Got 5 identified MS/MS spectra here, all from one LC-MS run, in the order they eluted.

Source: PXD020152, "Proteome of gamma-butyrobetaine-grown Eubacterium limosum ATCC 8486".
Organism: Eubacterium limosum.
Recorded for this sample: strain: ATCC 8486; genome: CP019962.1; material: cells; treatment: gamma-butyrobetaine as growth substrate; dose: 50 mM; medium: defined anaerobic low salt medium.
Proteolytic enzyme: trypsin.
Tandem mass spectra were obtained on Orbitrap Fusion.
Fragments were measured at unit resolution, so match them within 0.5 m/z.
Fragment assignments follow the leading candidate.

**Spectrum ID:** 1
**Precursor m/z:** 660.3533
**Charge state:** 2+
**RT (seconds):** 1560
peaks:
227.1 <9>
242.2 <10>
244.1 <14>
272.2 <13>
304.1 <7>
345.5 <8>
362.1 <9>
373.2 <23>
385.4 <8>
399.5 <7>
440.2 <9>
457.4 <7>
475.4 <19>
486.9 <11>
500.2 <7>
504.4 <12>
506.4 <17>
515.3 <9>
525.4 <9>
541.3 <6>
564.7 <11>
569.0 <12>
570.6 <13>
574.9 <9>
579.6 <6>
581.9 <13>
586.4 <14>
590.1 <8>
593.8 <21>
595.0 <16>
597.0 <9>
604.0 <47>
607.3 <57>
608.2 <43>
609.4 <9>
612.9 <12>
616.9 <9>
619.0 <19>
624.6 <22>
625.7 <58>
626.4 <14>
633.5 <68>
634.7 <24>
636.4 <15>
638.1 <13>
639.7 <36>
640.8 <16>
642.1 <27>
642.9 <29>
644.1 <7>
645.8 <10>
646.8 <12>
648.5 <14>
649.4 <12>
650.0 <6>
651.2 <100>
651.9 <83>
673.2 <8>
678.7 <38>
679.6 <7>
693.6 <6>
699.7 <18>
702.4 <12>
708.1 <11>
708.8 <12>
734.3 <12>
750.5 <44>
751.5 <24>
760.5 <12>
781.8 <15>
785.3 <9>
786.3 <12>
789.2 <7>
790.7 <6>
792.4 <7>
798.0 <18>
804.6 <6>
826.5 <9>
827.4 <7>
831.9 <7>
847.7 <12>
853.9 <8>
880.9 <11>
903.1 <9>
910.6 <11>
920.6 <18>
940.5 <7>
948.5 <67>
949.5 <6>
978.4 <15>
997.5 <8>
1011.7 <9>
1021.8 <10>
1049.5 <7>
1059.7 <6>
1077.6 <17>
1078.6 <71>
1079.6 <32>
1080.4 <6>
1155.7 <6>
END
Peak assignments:
| m/z | ion |
|---|---|
| 651.2 | precursor-H2O++ |
| 1078.6 | y11 |
| 604.0 | y12++ |
| 750.5 | y7 |
| 1079.6 | y11 M+1 |
| 751.5 | y7 M+1 |
| 475.4 | y4 |
| 920.6 | y9 |
| 570.6 | b6 |
| 242.2 | b2 |
| 440.2 | b5-NH3 |
| 362.1 | y3 |
| 940.5 | b10-H2O |
| 693.6 | y6 |
| 1155.7 | b12-H2O |
Plausible peptides:
1. IQGTGLGMSISQK (99%)
Mods: none | Theoretical neutral mass: 1318.6915 Da | Share of listed intensity explained: 24%

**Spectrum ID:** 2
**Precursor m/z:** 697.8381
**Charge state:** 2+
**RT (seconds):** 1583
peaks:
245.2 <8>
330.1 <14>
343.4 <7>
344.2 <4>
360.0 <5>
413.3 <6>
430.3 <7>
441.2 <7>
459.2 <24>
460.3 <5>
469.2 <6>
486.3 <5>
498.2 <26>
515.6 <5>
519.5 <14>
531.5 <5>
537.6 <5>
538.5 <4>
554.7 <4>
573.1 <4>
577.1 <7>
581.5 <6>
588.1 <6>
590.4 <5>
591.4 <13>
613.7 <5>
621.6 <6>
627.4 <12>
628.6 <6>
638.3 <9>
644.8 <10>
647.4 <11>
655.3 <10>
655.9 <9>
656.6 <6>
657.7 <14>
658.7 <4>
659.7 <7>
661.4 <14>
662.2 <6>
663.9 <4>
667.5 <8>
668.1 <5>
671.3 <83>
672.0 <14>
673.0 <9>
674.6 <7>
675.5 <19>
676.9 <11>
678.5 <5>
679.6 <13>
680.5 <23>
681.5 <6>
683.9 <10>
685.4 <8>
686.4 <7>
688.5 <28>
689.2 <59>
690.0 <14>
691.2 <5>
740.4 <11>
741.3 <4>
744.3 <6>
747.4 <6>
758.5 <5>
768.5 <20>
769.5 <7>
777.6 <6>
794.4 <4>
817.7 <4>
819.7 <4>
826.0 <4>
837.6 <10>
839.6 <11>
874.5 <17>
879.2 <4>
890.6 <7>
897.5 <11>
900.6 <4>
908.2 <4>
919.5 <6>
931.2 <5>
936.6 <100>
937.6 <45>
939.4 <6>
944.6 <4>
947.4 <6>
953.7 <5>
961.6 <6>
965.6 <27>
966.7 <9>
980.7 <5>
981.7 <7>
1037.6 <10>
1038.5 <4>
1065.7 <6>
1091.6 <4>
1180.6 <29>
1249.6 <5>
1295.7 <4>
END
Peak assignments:
| m/z | ion |
|---|---|
| 936.6 | y8 |
| 689.2 | precursor-H2O++ |
| 937.6 | y8 M+1 |
| 1180.6 | y10 |
| 498.2 | y4 |
| 459.2 | b4 |
| 768.5 | b7 |
| 330.1 | b3 |
| 627.4 | y5 |
| 897.5 | b8 |
| 740.4 | y6 |
| 839.6 | y7 |
| 655.3 | b6 |
| 441.2 | b4-H2O |
| 769.5 | b7 M+1 |
| 1065.7 | y9 |
| 919.5 | y8-NH3 |
| 460.3 | b4 M+1 |
| 741.3 | y6 M+1 |
| 1295.7 | y11 |
Plausible peptides:
1. VDDEPVLETYSK (99%)
Mods: none | Theoretical neutral mass: 1393.6613 Da | Share of listed intensity explained: 37%

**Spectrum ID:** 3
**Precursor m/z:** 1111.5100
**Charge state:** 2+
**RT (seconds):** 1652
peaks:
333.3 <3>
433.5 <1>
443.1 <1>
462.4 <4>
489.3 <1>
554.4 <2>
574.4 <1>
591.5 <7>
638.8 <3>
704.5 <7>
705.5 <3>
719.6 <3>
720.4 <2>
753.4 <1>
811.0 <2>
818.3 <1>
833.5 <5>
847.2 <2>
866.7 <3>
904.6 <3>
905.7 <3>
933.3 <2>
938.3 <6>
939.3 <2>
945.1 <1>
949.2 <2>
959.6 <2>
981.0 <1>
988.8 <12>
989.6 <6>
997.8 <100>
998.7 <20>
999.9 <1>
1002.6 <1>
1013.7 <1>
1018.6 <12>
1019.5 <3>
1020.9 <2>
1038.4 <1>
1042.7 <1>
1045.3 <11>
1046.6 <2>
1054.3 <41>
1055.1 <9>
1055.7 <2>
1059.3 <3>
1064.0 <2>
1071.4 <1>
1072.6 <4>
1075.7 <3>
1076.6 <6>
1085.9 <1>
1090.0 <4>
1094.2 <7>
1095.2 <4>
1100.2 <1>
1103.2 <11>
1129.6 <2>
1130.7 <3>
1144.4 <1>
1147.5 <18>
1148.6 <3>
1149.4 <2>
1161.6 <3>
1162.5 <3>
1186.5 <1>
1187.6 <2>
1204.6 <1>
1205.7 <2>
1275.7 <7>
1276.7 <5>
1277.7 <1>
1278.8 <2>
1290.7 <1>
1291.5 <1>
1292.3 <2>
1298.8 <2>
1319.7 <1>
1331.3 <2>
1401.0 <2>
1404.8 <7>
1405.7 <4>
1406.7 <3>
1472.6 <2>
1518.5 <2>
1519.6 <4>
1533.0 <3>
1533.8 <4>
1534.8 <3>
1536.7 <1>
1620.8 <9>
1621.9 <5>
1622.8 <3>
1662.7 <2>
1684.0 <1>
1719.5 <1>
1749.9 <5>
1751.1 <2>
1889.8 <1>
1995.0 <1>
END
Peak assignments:
| m/z | ion |
|---|---|
| 997.8 | y17++ |
| 1054.3 | y18++ |
| 1147.5 | y10 |
| 1018.6 | y9 |
| 988.8 | y17-H2O++ |
| 1045.3 | y18-H2O++ |
| 1620.8 | y14 |
| 1404.8 | y12 |
| 704.5 | y6 |
| 1275.7 | y11 |
| 591.5 | y5 |
| 1276.7 | y11 M+1 |
| 1621.9 | y14 M+1 |
| 1749.9 | y15 |
| 833.5 | y7 |
| 1533.8 | y13 |
| 1405.7 | y12 M+1 |
| 462.4 | y4 |
| 1148.6 | y10 M+1 |
| 1130.7 | y10-NH3 |
| 1019.5 | y9 M+1 |
| 333.3 | y3 |
| 1534.8 | y13 M+1 |
| 904.6 | y8 |
| 705.5 | y6 M+1 |
| 1075.7 | b9 |
| 1751.1 | y15 M+1 |
| 811.0 | y14++ |
| 1204.6 | b10 |
Plausible peptides:
1. DIPFESEEKENAELEEGTR (99%)
Mods: none | Theoretical neutral mass: 2221.0023 Da | Share of listed intensity explained: 61%

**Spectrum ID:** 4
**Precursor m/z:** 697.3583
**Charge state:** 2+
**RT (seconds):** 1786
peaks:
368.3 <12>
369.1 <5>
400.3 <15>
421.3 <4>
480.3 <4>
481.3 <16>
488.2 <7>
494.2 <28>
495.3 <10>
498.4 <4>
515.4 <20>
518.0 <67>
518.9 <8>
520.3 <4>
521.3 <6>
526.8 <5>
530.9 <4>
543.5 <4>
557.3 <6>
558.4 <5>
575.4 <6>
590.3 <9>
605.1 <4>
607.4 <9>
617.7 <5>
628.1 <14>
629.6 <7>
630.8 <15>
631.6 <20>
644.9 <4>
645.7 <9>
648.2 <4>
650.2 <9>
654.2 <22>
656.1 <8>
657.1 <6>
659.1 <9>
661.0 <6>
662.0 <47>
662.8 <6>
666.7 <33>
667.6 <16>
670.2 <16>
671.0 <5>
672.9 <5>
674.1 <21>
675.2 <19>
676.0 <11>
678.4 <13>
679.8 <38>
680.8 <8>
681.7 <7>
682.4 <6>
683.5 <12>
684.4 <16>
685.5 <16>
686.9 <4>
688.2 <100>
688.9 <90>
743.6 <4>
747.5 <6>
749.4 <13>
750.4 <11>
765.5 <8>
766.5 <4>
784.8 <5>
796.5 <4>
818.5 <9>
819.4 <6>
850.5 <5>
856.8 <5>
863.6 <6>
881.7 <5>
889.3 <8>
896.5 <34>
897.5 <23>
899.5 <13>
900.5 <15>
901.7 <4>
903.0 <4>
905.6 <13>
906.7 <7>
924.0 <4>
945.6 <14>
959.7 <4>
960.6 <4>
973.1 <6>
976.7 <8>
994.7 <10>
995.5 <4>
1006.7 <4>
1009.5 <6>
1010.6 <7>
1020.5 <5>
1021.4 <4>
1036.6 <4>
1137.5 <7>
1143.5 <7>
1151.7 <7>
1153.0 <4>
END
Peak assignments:
| m/z | ion |
|---|---|
| 688.2 | precursor-H2O++ |
| 896.5 | y8 |
| 897.5 | y8 M+1 |
| 515.4 | y5 |
| 481.3 | b5-NH3 |
| 400.3 | y4 |
| 749.4 | y7 |
| 678.4 | y6 |
| 368.3 | b4-NH3 |
| 994.7 | b9 |
| 995.5 | b9 M+1 |
| 480.3 | b5-H2O |
Plausible peptides:
1. QGAQIFAYDPVGK (99%)
Mods: none | Theoretical neutral mass: 1392.7038 Da | Share of listed intensity explained: 22%

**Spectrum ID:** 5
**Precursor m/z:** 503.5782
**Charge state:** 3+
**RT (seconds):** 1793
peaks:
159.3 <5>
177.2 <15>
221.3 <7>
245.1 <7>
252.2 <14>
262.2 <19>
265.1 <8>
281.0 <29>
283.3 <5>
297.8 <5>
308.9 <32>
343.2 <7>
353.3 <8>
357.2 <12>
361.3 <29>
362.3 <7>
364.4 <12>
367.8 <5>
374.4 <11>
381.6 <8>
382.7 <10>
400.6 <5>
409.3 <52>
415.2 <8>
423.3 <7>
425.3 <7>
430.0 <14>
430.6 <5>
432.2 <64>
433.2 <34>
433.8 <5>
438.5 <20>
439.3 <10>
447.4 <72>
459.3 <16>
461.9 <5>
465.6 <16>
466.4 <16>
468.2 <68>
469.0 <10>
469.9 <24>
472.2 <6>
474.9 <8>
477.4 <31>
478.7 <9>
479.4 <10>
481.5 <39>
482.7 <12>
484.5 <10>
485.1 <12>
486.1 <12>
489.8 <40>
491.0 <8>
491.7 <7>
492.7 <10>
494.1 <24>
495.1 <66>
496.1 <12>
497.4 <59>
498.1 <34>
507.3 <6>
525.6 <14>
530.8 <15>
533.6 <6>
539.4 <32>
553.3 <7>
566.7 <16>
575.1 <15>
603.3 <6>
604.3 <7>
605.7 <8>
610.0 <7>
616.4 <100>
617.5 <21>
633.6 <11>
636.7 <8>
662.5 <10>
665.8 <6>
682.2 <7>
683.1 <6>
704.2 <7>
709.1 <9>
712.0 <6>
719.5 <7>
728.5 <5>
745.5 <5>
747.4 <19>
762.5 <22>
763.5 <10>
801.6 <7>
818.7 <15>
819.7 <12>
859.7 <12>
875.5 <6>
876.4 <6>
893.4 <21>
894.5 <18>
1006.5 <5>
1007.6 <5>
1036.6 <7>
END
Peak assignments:
| m/z | ion |
|---|---|
| 616.4 | y6 |
| 447.4 | b7++ |
| 432.2 | y4 |
| 539.4 | b9++ |
| 308.9 | y6++ |
| 361.3 | y3 |
| 762.5 | b6 |
| 893.4 | b7 |
| 617.5 | y6 M+1 |
| 262.2 | y2 |
| 747.4 | y7 |
| 575.1 | b10++ |
| 252.2 | y5++ |
| 374.4 | y7++ |
| 763.5 | b6 M+1 |
| 381.6 | b6++ |
| 343.2 | y3-H2O |
| 362.3 | y3 M+1 |
| 245.1 | y2-NH3 |
| 1006.5 | b8 |
Plausible peptides:
1. FSHFNEMLAAVDK (99%)
Mods: none | Theoretical neutral mass: 1507.7129 Da | Share of listed intensity explained: 31%